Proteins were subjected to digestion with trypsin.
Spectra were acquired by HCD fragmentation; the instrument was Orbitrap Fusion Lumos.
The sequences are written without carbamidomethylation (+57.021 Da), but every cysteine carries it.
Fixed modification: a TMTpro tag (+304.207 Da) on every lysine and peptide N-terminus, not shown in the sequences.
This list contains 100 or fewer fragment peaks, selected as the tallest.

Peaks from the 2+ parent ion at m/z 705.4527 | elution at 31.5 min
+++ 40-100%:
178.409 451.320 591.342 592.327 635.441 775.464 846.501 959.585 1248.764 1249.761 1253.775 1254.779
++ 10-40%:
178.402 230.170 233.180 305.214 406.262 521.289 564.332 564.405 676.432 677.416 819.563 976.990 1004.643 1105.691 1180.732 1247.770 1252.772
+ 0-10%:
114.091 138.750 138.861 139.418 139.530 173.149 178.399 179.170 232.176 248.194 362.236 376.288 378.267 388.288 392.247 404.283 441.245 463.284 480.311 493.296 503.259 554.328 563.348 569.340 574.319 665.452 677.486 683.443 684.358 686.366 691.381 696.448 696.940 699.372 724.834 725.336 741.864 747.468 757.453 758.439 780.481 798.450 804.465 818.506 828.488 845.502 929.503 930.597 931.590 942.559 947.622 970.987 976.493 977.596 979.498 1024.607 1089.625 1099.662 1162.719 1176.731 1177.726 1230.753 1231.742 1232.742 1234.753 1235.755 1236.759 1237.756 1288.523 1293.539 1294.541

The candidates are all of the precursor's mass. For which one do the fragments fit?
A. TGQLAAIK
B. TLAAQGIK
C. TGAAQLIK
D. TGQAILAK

Option A. Matched b and y ions per candidate: 12 for A, 6 for B, 9 for C and 10 for D.

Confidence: very high
Annotation:
b6 846.50
y1 451.32
b5 775.46
b7 959.59
b3 591.34
y3 635.44
y2 564.41
b1 406.26
y5 819.56
y7 1004.64
intact tag 305.21
p-H2O^2 696.45
b2 463.28
p-NH3^2 696.94
a3 563.35
a5 747.47
y6 947.62
a7 931.59
a6 818.51
a1 378.27
b5-H2O 757.45
b5-NH3 758.44
b6-H2O 828.49
b3-NH3 574.32
b7-NH3 942.56
y6-NH3 930.60